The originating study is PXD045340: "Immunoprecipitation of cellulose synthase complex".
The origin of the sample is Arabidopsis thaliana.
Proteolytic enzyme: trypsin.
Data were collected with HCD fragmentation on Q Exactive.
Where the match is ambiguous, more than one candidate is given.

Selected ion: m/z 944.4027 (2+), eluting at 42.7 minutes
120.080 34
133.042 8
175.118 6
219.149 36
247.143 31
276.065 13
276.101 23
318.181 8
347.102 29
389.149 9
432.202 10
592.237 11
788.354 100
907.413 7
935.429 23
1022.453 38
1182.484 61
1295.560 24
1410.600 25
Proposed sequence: FVAC[Carbamidomethyl]DIC[Carbamidomethyl]SFPVC[Carbamidomethyl]RPC[Carbamidomethyl], 99%
PTMs: carbamidomethylation on C4, carbamidomethylation on C7, carbamidomethylation on C12 and carbamidomethylation on C15 | Molecular formula: C80H122N22O23S4 | Explained intensity: 97% | Precursor neutral mass: 1886.791 Da | Termini: one end was not made by the enzyme
Peak assignments: 276.101 = y2, 432.202 = y3, 592.237 = y4, 788.354 = y6, 935.429 = y7, 1022.453 = y8, 1182.484 = y9, 1295.560 = y10, 1410.600 = y11, 247.143 = b2, 318.181 = b3, 219.149 = a2, 276.065 = internal C[Carbamidomethyl]D, 347.102 = internal AC[Carbamidomethyl]D, 389.149 = internal C[Carbamidomethyl]DI, 120.080 = imm. F, 133.042 = imm. C(cam)